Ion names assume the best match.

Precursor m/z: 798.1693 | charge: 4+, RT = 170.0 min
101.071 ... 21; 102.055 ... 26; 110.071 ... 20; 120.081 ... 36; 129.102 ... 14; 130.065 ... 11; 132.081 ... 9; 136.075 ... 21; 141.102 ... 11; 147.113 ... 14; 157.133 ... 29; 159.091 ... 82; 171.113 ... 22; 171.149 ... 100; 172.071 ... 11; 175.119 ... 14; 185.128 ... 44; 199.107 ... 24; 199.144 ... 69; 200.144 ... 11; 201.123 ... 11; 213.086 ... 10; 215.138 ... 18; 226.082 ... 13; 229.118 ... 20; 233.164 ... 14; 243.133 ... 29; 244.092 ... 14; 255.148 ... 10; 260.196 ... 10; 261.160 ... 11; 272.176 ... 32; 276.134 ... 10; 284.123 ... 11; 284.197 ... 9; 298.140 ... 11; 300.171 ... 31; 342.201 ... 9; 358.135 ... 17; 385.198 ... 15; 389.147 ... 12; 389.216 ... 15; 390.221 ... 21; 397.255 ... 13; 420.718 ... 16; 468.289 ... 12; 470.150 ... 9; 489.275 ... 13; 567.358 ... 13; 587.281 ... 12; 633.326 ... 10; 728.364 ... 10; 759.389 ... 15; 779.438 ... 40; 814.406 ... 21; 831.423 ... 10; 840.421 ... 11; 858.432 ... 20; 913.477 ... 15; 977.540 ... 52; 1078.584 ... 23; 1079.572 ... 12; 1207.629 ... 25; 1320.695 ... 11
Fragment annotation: 102.055 Imm-E, 110.071 Imm-H, 129.102 y1-18, 147.113 y1, 157.133 internal AL-28, 159.091 Imm-W, 171.113 internal VA, 171.149 a2, 172.071 internal NG, 185.128 internal AL, 199.107 internal TP, 199.144 b2, 201.123 internal VT, 213.086 internal PD, 215.138 internal LE-28, 226.082 internal EN-18, 229.118 internal LD, 243.133 internal LE, 244.092 internal EN, 260.196 y2, 272.176 internal LW-28, 300.171 internal LW, 342.201 internal DLL, 358.135 internal NGAD, 389.147 internal LDC[+57.0215], 390.221 y7^2, 397.255 y3, 468.289 y4, 489.275 y9^2, 567.358 y5, 587.281 b5, 779.438 y7, 840.421 b8-18, 858.432 b8, 977.540 y9, 1078.584 y10, 1207.629 y11, 1320.695 y12
Match: VVLDC[+57.0215]VTALENGADLLWIETPTPDVAHIK (90%)
Modifications: carbamidomethylation on C5
Molecular formula: C143H229N35O45S
Theoretical neutral mass: 3188.6428 Da
Intensity explained: 73%
Bond coverage: 13 of 28
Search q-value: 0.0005
Order not shown by the fragments: L3-C5, V6-A8, L9-W17, P21-T22, P23-D24

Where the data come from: Proteins were digested with trypsin. The mass spectrometer used was Q Exactive, with HCD as the fragmentation method.